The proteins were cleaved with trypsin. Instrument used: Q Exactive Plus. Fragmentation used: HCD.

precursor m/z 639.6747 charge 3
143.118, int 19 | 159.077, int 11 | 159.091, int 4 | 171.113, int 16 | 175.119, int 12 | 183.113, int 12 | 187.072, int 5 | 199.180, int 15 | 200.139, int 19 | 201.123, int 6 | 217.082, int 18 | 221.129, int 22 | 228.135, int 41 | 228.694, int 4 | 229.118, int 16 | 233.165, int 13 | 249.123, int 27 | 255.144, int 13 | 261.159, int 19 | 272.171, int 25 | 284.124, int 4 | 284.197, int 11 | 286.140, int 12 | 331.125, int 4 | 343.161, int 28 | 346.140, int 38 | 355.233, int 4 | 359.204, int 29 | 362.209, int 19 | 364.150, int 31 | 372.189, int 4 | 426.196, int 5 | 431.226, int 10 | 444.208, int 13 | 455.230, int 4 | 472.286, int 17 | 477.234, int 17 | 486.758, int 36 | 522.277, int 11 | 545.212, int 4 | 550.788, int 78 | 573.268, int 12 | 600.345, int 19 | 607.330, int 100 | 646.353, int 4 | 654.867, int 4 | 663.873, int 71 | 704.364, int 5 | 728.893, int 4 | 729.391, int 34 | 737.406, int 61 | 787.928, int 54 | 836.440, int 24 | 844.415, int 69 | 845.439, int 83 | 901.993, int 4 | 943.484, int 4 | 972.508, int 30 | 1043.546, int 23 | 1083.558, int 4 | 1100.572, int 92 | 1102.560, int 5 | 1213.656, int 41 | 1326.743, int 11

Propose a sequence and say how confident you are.
GGLDTFLLGAKDEQLSPR
P(correct): 99%

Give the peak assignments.
607.33 is y11++ | 1100.57 is y10 | 845.44 is y15++ | 550.79 is y10++ | 663.87 is y12++ | 844.42 is y7 | 737.41 is y13++ | 787.93 is y14++ | 1213.66 is y11 | 228.14 is b3 | 346.14 is internal DTF-H2O | 486.76 is y8++ | 729.39 is y6 | 364.15 is internal DTF | 972.51 is y8 | 359.20 is y3 | 343.16 is b4 | 249.12 is internal TF | 272.17 is y2 | 836.44 is y15-H2O++ | 1043.55 is y9 | 221.13 is internal TF-CO | 200.14 is a3 | 600.35 is y5 | 261.16 is internal FL | 362.21 is internal TFL | 143.12 is internal GL-CO | 217.08 is internal DT | 472.29 is y4 | 477.23 is internal LDTF | 229.12 is internal LD | 171.11 is internal GL | 233.17 is internal FL-CO | 444.21 is b5 | 255.14 is y2-NH3 | 286.14 is internal GLD | 183.11 is internal LS-H2O | 175.12 is y1 | 573.27 is b6-H2O | 284.20 is internal LLG | 1326.74 is y12 | 522.28 is y9++ | 201.12 is internal LS | 704.36 is b7 | 426.20 is b5-H2O | 728.89 is y13-NH3++ | 901.99 is y16++ | 654.87 is y12-H2O++ | 355.23 is internal LLGA | 372.19 is internal GAKD

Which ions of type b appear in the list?
b3, b4, b5 and b7.

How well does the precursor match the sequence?
Theory gives m/z 639.6741; the error is then +1.0 ppm.

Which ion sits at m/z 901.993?
The annotation at m/z 901.993 is y16++, which stands for the last 16 residues (LDTFLLGAKDEQLSPR), charge 2+.

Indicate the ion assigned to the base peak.
m/z 607.330 is y11++: the last 11 residues (LGAKDEQLSPR), charge 2+.